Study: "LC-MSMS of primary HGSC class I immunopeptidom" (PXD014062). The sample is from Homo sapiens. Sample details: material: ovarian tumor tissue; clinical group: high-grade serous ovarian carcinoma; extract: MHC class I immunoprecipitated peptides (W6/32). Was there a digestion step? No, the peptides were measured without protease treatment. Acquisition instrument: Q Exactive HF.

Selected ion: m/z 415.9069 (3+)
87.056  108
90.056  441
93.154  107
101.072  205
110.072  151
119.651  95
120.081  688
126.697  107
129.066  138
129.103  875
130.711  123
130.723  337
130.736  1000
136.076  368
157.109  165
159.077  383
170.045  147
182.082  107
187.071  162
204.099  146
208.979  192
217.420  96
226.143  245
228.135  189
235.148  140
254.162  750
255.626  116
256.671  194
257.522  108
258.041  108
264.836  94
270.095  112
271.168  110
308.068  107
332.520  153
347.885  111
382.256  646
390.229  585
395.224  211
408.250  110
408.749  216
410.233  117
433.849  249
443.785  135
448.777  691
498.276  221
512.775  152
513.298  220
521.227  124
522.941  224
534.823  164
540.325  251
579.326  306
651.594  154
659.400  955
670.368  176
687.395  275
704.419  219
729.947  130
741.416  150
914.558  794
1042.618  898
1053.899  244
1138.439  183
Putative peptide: RPKSAFKVQNA - 99%
Formula: C55H92N18O15
Cleavages seen: 9 of 10
Source protein: Melanoma-associated antigen D1 (MAGED1, Q9Y5V3)
Taxon: Homo sapiens
Neutral mass: 1244.699 Da
Residues whose order the peaks leave open: R1-P2
Fragment matches: 659.400 -> a6, 1042.618 -> b9, 914.558 -> b8, 254.162 -> b2, 448.777 -> b8-H2O^2+, 120.081 -> imm(F), 382.256 -> b3, 90.056 -> y1, 687.395 -> b6, 540.325 -> b5, 226.143 -> b4-H2O^2+, 513.298 -> b9-NH3^2+, 101.072 -> imm(Q), 670.368 -> b6-NH3, 187.071 -> y2-NH3, 204.099 -> y2, 235.148 -> b4^2+, 410.233 -> precursor-NH3^3+, 408.250 -> b7^2+, 87.056 -> imm(N)